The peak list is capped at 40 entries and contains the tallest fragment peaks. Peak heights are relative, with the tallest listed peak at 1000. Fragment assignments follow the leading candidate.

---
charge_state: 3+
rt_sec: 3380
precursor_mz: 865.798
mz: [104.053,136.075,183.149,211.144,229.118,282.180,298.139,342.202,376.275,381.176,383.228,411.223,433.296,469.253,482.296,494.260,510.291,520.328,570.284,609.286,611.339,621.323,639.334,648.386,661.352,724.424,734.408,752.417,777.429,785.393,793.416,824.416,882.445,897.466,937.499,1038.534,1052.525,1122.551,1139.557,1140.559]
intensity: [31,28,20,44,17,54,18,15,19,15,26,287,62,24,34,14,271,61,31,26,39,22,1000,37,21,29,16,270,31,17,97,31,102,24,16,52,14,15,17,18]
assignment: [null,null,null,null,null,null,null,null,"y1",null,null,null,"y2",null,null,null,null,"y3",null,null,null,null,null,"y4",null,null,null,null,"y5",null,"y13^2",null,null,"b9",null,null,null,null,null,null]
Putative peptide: AGDLDIAQILPPDAIDSLEQSGK[+229.1629]
Probability correct: 90%
Mods: a TMT 6/10/11-plex tag on K23; Chemical formula: C110[13C]4H188N27[15N]O40; Calculated monoisotopic mass: 2594.3642 Da; Share of listed intensity explained: 11%; Backbone bonds with an ion: 7 of 22; Order not fixed by the main ion series: A1-I9, P11-L18

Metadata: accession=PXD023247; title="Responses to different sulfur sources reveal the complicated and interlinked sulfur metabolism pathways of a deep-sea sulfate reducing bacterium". The sample under study is from Oceanidesulfovibrio marinus. Experimental condition: run type: fraction series; strain: CS1; material: cells. Proteins were subjected to digestion with trypsin. Data were collected with HCD fragmentation on Q Exactive Plus.